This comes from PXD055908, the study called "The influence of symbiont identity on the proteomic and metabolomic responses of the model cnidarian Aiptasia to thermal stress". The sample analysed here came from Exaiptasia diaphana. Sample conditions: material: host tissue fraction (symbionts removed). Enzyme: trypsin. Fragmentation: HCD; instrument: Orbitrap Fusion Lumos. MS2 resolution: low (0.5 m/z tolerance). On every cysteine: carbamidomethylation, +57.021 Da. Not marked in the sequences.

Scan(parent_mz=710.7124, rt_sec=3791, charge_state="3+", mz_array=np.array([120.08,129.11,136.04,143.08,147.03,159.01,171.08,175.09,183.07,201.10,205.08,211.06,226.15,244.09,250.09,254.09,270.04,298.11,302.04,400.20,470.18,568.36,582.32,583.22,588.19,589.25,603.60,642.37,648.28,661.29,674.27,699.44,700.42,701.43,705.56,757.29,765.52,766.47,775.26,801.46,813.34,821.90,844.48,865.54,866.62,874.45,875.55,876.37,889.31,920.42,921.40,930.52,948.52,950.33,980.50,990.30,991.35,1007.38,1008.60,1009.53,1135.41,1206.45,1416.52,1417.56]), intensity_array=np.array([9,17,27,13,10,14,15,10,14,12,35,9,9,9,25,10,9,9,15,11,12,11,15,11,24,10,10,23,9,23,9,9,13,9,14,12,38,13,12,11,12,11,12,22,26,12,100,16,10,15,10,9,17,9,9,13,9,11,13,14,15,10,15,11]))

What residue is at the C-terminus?
R, arginine.

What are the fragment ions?
y1 +R at 175.09 | y3 +PQ at 400.20 | y5 +KN at 642.37 | y6 +D at 757.29 | y7 +Y at 920.42 | y9 +NT at 1135.41 | y9^2 at 568.36 | y10 +A at 1206.45 | y13^2 +LPL at 765.52 | y14^2 +L at 821.90 | y15^2 +S at 865.54 | y17^2 +TE at 980.50 | b2 +IG at 171.08 | b3-H2O at 254.09 | b5-H2O at 470.18 | a2 at 143.08 | a3 at 244.09 | Imm-Y at 136.04 | y7 13C at 921.40

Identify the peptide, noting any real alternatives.
#1 IGTESLLPLANTYDKNPQR	99%

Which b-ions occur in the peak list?
b2.